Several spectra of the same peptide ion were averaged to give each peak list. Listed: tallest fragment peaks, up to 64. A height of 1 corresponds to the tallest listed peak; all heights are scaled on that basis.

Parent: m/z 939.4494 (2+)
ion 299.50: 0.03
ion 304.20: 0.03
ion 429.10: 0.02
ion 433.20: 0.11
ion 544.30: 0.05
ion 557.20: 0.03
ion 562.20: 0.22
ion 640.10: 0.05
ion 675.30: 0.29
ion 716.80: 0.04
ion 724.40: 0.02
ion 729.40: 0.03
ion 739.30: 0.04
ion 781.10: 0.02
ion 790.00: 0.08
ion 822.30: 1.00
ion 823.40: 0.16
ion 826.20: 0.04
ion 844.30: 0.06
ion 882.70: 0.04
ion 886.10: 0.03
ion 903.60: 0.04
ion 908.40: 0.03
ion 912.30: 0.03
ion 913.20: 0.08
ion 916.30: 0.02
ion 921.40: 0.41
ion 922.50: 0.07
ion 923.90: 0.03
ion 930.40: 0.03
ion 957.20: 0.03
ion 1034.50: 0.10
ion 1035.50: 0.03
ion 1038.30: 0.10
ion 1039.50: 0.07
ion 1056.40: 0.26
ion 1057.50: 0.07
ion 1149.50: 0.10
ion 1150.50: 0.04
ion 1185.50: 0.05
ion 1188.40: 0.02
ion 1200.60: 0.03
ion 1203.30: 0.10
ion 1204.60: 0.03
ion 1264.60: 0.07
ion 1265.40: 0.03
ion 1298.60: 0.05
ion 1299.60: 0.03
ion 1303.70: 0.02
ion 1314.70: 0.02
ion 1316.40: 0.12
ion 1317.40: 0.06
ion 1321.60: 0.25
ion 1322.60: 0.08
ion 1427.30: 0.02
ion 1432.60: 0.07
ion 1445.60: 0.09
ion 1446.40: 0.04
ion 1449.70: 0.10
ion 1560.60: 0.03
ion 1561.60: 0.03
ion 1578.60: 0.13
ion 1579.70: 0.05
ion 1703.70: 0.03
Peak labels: y2 = 304.20, y3 = 433.20, y4 = 562.20, y5 = 675.30, y6 = 822.30, y7 = 921.40, y8 = 1034.50, y9 = 1149.50, y10 = 1264.60, y11 = 1321.60, y12 = 1449.70, y13 = 1578.60, y13^2 = 790.00, b3 = 429.10, b4 = 557.20, b6 = 729.40, b7 = 844.30, b9 = 1056.40, b11 = 1316.40, b12 = 1445.60, b14 = 1703.70, y11-H2O = 1303.70, y12-NH3 = 1432.60, y13-H2O = 1560.60, b7-H2O = 826.20, b9-H2O = 1038.30, b10-H2O = 1185.50, b11-H2O = 1298.60, precursor-H2O^2 = 930.40, y6 M+1 = 823.40, y7 M+1 = 922.50, y8 M+1 = 1035.50, b9 M+1 = 1057.50, y9 M+1 = 1150.50, y10 M+1 = 1265.40, b11 M+1 = 1317.40, y11 M+1 = 1322.60, b12 M+1 = 1446.40, y13 M+1 = 1579.70
Best candidate: LWEQGDDLVFLEEER - 0.99
Modified residues: none
Chemical formula: C84H124N20O29
From protein: Uncharacterized WD repeat-containing protein C3D6.12 (SPBC3D6.12, P87177)
Residues: 684-698
Residues whose order the peaks leave open: L1-W2

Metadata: The sample comes from Schizosaccharomyces pombe. Precursors were fragmented using CID. Expect fragment mass errors of up to 0.5 m/z.